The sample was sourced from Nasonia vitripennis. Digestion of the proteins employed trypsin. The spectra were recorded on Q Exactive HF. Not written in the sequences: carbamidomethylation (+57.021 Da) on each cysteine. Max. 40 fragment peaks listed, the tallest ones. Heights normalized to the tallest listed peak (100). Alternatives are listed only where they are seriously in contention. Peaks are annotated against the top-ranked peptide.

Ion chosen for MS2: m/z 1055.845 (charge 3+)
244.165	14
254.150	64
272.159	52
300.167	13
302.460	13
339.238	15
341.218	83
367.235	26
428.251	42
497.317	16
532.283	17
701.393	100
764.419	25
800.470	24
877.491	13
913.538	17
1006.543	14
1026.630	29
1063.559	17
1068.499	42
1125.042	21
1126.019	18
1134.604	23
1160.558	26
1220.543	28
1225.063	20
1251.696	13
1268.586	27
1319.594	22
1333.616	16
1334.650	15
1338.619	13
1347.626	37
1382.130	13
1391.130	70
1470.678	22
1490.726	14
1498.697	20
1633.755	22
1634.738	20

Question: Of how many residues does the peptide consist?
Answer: Peptide length = 28 residues.

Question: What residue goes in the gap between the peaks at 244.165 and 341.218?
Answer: Between the peaks lies a gap of 97.053, matching proline (P), for which the residue mass is 97.053.

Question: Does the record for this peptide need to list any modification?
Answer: No reportable modification.

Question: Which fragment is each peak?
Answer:
* 244.165 = y(2) +PK
* 341.218 = y(3) +P
* 428.251 = y(4) +S
* 1220.543 = y(10)
* 1333.616 = y(11) +I
* 1470.678 = y(12) +H
* 1633.755 = y(13) +Y
* 1068.499 = y(17) 2+
* 1125.042 = y(18) 2+ +I
* 1160.558 = y(19) 2+ +A
* 1225.063 = y(20) 2+ +E
* 1268.586 = y(21) 2+ +S
* 1347.626 = y(23) 2+ +GT
* 1391.130 = y(24) 2+ +S
* 272.159 = b(3) +AVT
* 1338.619 = y(23)-H2O 2+
* 1382.130 = y(24)-H2O 2+
* 254.150 = b(3)-H2O
* 367.235 = b(4)-H2O

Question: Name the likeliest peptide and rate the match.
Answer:
#1 AVTISGTSEAITQCIYHICCVMLESPPK - 99%

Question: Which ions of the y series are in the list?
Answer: y2, y3, y4, y10, y11, y12, y13, y17, y18, y19, y20, y21, y23 and y24.

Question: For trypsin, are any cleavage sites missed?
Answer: Zero.

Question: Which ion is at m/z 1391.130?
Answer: The ion y(24) 2+ gives the peak at m/z 1391.130; it corresponds to the last 24 residues (SGTSEAITQCIYHICCVMLESPPK), charge 2+.

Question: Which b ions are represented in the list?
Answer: b3.